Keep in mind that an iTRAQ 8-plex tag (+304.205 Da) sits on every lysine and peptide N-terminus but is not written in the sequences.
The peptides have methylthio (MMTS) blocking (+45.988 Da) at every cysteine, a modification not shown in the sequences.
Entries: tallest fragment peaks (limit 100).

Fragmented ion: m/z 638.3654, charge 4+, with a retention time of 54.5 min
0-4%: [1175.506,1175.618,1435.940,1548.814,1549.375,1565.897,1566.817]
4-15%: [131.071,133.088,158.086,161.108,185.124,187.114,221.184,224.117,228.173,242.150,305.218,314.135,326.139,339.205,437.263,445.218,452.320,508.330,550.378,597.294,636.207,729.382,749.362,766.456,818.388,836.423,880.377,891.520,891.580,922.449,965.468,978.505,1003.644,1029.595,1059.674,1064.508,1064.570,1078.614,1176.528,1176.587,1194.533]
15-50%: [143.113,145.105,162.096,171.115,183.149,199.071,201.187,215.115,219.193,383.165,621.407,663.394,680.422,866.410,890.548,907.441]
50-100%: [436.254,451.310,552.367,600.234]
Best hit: MPSESAAQSLAVALPLQTK
Estimated probability: 0.99
Close rivals: none
Chemical formula: C98[13C]14H192N28[15N]2O34S; Theoretical neutral mass: 2549.4348 Da; Share of listed intensity explained: 37%; Backbone bonds with an ion: 9 of 18; Protein: Pleiotropic regulator 1 (PLRG1, O43660); Protein's organism: Homo sapiens; Order not fixed by the main ion series: P2-S5, Q8-A13, P15-L16
Fragment matches: {"b1": 436.254, "y1": 451.310, "y2": 552.367, "y5": 890.548, "b6": 907.441, "y3": 680.422, "y3-NH3": 663.394, "b7": 978.505, "b5-H2O": 818.388, "AVA internal": 242.150, "b5": 836.423, "PSE internal": 314.135, "PLQ internal": 339.205, "y5-NH3²⁺": 437.263, "y6": 1003.644, "b9-NH3": 1176.528}

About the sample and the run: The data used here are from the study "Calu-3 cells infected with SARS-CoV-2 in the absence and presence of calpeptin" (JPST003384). The biological material was derived from Homo sapiens. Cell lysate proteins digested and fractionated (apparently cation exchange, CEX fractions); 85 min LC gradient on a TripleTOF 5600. The sample: strain: Calu-3; material: cells. Digestion of the proteins employed trypsin. Mass spectrometer used: TripleTOF 5600.